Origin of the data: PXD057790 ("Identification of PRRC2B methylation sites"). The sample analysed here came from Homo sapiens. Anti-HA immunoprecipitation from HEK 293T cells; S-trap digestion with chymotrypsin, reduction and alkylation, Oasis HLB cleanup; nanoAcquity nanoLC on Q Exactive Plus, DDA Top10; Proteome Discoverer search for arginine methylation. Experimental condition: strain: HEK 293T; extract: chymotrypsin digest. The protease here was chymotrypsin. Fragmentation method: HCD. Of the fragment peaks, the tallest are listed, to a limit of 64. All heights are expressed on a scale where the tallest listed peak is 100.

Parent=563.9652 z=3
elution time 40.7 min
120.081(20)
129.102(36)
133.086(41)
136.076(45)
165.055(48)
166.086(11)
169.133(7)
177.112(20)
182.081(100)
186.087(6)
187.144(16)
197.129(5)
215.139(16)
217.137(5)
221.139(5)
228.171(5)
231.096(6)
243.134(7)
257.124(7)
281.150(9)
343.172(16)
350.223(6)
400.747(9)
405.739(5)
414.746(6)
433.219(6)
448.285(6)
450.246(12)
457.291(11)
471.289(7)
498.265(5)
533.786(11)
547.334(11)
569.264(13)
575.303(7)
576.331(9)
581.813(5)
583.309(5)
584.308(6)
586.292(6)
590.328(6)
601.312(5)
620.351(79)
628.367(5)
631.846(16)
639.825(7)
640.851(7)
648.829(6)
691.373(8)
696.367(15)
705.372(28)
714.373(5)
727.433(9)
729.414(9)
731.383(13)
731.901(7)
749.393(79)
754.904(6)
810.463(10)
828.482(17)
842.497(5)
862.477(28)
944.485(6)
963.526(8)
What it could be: {"RGEPEKLGQALTEVY": "99%"}
Mods: none
Calculated monoisotopic mass: 1688.8733 Da
Backbone bonds with an ion: 8 of 14
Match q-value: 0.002
Fragment assignments: 182.081 = y1, 281.150 = y2, 343.172 = b3, 569.264 = b5, 498.265 = b9^2, 533.786 = b10^2, 590.328 = b11^2, 640.851 = b12^2, 705.372 = b13^2, 754.904 = b14^2, 581.813 = b11-17^2, 631.846 = b12-18^2, 696.367 = b13-18^2, 257.124 = GQA internal, 136.076 = Imm-Y
Probable second peptide in the scan: VKKEELTLEGIRQF, 3+, precursor 563.99. Ions: 166.086 = y1, 228.171 = b2, 450.246 = y3, 620.351 = y5, 727.433 = b6, 749.393 = y6, 828.482 = b7, 862.477 = y7, 963.526 = y8